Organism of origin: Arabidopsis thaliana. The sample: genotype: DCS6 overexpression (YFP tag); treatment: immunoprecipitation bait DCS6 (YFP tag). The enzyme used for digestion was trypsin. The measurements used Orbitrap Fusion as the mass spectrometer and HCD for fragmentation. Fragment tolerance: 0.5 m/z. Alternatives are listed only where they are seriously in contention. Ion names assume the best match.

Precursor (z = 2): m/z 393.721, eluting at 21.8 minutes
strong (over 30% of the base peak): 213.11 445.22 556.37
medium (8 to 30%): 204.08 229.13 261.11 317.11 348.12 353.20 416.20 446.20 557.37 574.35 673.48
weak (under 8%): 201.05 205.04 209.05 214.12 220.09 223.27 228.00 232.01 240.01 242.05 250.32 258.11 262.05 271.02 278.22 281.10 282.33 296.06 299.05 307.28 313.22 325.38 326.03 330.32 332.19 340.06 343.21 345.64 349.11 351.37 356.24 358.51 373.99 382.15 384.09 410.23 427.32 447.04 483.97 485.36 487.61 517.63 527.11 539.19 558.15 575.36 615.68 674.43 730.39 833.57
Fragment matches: y2 = 204.08 | b2 = 213.11 | y3 = 261.11 | y4 = 348.12 | y5 = 445.22 | y5 M+1 = 446.20 | y6 = 574.35 | y6 M+1 = 575.36 | y7 = 673.48 | y7 M+1 = 674.43
Sequence: LVEPSGGK
Probability: 99%
Calculated mass: 785.4283 Da
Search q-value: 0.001
Precursor neutral mass: 785.427 Da